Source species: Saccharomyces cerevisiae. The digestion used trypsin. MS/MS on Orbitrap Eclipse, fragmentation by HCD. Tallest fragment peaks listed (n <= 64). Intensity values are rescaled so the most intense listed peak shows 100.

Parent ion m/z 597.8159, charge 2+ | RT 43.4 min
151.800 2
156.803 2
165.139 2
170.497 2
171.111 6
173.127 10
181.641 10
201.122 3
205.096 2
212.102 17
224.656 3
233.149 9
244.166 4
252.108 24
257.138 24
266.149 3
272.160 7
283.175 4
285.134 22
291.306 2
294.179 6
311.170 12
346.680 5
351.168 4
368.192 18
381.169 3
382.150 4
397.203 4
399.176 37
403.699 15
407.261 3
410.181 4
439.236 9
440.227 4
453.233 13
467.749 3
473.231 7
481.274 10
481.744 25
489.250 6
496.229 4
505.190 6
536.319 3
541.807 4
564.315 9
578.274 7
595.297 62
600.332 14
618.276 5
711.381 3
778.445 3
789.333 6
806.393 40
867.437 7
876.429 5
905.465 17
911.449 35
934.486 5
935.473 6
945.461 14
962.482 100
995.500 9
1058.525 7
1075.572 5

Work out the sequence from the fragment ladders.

The neutral mass of the precursor (m/z 597.8159, 2+) is 1193.617 Da.

b ions read from the N-terminal end; the starting point is a proton (1.007):
b2 252.108: +251.101 = possibly H + N
b3 399.176: +147.068 = F
b4 496.229: +97.053 = P
b5 595.297: +99.068 = V
b7 806.393: +211.096 = possibly N + P
b8 905.465: +99.072 = V
b9 962.482: +57.017 = G
b10 1075.572: +113.090 = L/I
Delta mass, final b ion to full peptide (MH+ minus water): 101.04 = T

Reading, N- to C-terminus: [251.101]FPV[211.096]VGLT (unresolved stretches are given as masses). Leu and Ile weigh the same, so both are written L.

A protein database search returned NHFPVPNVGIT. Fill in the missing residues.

The gap of 251.101 is NH, calculated 251.102.
The gap of 211.096 is PN, calculated 211.096.
Its calculated mass is 1193.619 Da, and the precursor gives 1193.617.

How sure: 99%
Fragment annotation: 962.48 b9, 595.30 b5, 806.39 b7, 399.18 b3, 481.74 b9^2, 257.14 internal HF-CO, 252.11 b2, 285.13 internal HF, 368.19 internal PNVG, 905.47 b8, 212.10 internal PN, 403.70 b7^2, 600.33 y6, 945.46 b9-NH3, 453.23 b8^2, 311.17 internal VPN, 481.27 internal PNVGI, 233.15 y2, 564.32 internal PVPNVG, 272.16 y3-H2O, 578.27 b5-NH3, 473.23 b9-NH3^2, 171.11 internal GI, 294.18 internal PVP, 1075.57 b10, 346.68 b6^2, 934.49 a9, 496.23 b4, 382.15 b3-NH3, 381.17 b3-H2O, 778.45 y8-H2O